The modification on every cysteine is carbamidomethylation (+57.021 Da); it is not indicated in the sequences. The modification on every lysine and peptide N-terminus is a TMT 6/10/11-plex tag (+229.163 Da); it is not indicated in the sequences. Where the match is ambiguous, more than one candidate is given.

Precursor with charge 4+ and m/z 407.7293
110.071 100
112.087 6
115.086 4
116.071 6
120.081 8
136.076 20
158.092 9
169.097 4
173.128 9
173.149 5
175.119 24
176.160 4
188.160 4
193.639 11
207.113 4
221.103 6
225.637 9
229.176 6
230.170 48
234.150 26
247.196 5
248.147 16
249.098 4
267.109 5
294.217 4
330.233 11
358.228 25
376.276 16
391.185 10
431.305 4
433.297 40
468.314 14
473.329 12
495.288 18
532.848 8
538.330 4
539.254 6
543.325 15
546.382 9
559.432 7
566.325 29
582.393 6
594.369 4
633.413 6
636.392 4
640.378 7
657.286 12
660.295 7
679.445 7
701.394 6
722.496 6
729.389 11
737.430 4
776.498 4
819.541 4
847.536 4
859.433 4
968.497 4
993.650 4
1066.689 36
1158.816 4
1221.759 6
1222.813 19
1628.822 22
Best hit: QHAYEHSLGK (near certain, 99%)
Modifications: only the fixed ones; Formula: C67[13C]8H116N18[15N]2O20; Mass error: -0.2 ppm; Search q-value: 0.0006; Taxon: Homo sapiens; Neutral mass: 1626.888 Da
Matched peaks:
ion	m/z
H immonium	110.071
Y immonium	136.076
tag ion	230.170
b2++	248.147
a1	330.233
b1	358.228
y1	376.276
y2	433.297
b2	495.288
a3	538.330
y3	546.382
b3	566.325
y4	633.413
a4	701.394
b4	729.389

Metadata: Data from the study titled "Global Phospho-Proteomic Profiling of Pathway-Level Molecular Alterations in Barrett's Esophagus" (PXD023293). Sample from Homo sapiens. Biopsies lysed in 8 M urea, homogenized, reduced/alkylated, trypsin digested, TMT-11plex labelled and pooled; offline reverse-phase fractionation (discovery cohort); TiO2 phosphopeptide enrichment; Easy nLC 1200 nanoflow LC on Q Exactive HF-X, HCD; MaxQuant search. Sample conditions: material: esophageal biopsy; multiplexed: Barrett's esophagus, paired adjacent normal and non-Barrett's control biopsies. Digest: trypsin. Acquired on Q Exactive HF-X. Fragment peaks have been charge-reduced to 1+ wherever their charge could be determined.